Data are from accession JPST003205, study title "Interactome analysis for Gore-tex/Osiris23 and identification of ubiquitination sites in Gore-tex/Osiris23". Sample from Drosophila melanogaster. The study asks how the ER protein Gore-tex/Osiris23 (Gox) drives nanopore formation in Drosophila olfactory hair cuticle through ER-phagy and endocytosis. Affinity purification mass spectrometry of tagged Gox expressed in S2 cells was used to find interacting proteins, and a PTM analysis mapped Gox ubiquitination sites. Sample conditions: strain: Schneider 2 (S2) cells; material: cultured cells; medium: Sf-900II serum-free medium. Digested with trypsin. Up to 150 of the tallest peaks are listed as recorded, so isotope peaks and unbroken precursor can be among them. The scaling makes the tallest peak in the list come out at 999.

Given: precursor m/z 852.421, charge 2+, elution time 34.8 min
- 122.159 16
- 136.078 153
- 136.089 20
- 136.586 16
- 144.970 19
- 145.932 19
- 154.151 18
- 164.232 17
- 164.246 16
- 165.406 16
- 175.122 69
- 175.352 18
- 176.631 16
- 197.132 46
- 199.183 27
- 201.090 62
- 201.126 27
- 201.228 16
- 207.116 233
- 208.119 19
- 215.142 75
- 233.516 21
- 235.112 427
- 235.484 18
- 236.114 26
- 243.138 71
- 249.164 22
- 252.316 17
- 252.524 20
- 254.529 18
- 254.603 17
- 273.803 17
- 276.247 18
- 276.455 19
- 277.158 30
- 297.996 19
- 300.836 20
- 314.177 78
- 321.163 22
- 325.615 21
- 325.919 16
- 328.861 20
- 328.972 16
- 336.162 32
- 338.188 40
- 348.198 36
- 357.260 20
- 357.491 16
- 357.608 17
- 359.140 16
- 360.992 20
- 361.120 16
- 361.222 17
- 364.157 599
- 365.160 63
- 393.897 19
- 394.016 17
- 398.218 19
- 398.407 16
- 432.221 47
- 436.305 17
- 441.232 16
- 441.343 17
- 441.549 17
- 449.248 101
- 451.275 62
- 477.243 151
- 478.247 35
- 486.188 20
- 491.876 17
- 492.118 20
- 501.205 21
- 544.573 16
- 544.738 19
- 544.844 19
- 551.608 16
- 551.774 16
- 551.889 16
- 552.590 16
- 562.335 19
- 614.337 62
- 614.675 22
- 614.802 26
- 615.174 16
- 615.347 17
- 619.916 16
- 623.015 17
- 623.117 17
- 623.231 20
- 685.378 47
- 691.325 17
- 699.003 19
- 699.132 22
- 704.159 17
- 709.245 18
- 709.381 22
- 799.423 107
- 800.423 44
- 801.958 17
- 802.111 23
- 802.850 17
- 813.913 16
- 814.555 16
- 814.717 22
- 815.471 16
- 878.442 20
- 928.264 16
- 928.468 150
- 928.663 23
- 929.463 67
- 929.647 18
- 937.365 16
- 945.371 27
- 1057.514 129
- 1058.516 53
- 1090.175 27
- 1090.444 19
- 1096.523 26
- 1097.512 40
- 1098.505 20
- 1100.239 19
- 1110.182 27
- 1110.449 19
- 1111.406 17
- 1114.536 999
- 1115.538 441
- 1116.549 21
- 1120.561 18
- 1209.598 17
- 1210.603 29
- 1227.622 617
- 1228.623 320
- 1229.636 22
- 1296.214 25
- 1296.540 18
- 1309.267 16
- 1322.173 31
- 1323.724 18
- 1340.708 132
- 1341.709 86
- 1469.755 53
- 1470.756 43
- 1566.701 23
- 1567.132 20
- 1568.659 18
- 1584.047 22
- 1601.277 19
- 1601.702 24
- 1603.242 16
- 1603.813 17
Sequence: YAEIIGEENAYLYR 99%
Chemical formula: C78H114N18O25
Cleavages seen: 12 of 13
Observed mass: 1702.827 Da
Order taken from the database: Y1-A2
Ion assignments: 136.08 imm(Y) | 175.12 y1 | 201.09 int(AE) | 207.12 a2 | 208.12 a2 13C | 215.14 int(EI-CO) | 235.11 b2 | 236.11 b2 13C | 243.14 int(EI) | 249.16 int(YL-CO) | 277.16 int(YL) | 314.18 int(AEI) | 321.16 y2-NH3 | 336.16 a3 | 338.19 y2 | 348.20 int(AYL) | 364.16 b3 | 365.16 b3 13C | 449.25 a4 | 451.28 y3 | 477.24 b4 | 478.25 b4 13C | 614.34 y4 | 685.38 y5 | 799.42 y6 | 800.42 y6 13C | 928.47 y7 | 1057.51 y8 | 1058.52 y8 13C | 1096.52 y9-H2O | 1097.51 y9-NH3 | 1114.54 y9 | 1115.54 y9 13C | 1116.55 y9 13C2 | 1210.60 y10-NH3 | 1227.62 y10 | 1228.62 y10 13C | 1229.64 y10 13C2 | 1340.71 y11 | 1341.71 y11 13C | 1469.76 y12 | 1470.76 y12 13C